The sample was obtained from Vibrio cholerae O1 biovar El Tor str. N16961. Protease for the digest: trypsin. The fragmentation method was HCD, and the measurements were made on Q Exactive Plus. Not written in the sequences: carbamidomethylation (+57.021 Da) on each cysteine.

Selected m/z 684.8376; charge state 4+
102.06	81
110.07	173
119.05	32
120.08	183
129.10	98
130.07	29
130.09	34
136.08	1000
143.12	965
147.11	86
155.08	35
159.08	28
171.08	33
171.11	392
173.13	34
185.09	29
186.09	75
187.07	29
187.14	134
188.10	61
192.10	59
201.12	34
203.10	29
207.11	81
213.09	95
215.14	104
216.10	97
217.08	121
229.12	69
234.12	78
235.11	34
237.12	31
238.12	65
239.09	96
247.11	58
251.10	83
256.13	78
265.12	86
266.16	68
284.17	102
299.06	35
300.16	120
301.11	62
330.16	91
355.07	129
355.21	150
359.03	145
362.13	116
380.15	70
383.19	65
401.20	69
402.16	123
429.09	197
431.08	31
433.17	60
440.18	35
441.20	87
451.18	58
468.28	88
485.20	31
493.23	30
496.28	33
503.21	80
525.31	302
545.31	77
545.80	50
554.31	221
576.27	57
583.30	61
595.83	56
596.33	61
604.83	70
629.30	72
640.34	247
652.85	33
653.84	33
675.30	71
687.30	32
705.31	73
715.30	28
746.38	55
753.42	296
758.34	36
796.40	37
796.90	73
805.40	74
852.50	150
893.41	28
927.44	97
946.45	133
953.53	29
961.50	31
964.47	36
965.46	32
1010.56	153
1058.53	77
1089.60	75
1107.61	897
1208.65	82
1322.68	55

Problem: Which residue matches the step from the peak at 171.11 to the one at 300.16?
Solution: Observed difference: 129.05. Matching residue: glutamate (E). Residue mass: 129.04.

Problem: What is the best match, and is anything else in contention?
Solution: GIETLDYTAYTDANTPGTVIDGIAHK - 99%

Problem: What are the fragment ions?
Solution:
* 102.06 = E immonium
* 110.07 = H immonium
* 129.10 = y1-H2O
* 130.09 = y1-NH3
* 136.08 = Y immonium
* 143.12 = a2
* 147.11 = y1
* 155.08 = PG internal
* 159.08 = GT internal
* 171.11 = b2
* 173.13 = TV-CO internal
* 186.09 = AN internal
* 187.07 = DA internal
* 187.14 = TL-CO internal
* 188.10 = NT-CO internal
* 201.12 = TV internal
* 207.11 = AY-CO internal
* 215.14 = TL internal
* 216.10 = NT internal
* 217.08 = TD internal
* 229.12 = LD internal
* 235.11 = AY internal
* 237.12 = YT-CO internal
* 238.12 = TPG-H2O internal
* 247.11 = YT-H2O internal
* 256.13 = TPG internal
* 265.12 = YT internal
* 266.16 = y2-H2O
* 284.17 = y2
* 300.16 = b3
* 301.11 = DAN internal
* 330.16 = TLD internal
* 355.21 = y3
* 362.13 = DYT-H2O internal
* 380.15 = DYT internal
* 383.19 = b4-H2O
* 401.20 = b4
* 402.16 = TDAN internal
* 451.18 = DYTA internal
* 468.28 = PGTVI internal
* 493.23 = TLDY internal
* 496.28 = b5-H2O
* 525.31 = y5
* 545.31 = y11-H2O(2+)
* 545.80 = y11-NH3(2+)
* 554.31 = y11(2+)
* 583.30 = PGTVID internal
* 595.83 = y12-H2O(2+)
* 596.33 = y12-NH3(2+)
* 604.83 = y12(2+)
* 629.30 = b6
* 640.34 = y6
* 652.85 = y13-H2O(2+)
* 746.38 = y15-NH3(2+)
* 753.42 = y7
* 796.40 = y16-H2O(2+)
* 796.90 = y16-NH3(2+)
* 805.40 = y16(2+)
* 852.50 = y8
* 893.41 = b8
* 946.45 = b9-H2O
* 953.53 = y9
* 964.47 = b9
* 1010.56 = y10
* 1089.60 = y11-H2O
* 1107.61 = y11
* 1208.65 = y12
* 1322.68 = y13

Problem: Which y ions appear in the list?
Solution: y1, y2, y3, y5, y6, y7, y8, y9, y10, y11, y12, y13 and y16.

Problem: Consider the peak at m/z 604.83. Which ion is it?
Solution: The peak at m/z 604.83 is y12(2+): the last 12 residues (TPGTVIDGIAHK), charge 2+.

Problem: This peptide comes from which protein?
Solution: MSHA pilin protein MshA (VC_0409, H9L4Q5), residues 67 to 92.

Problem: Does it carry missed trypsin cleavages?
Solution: No, none.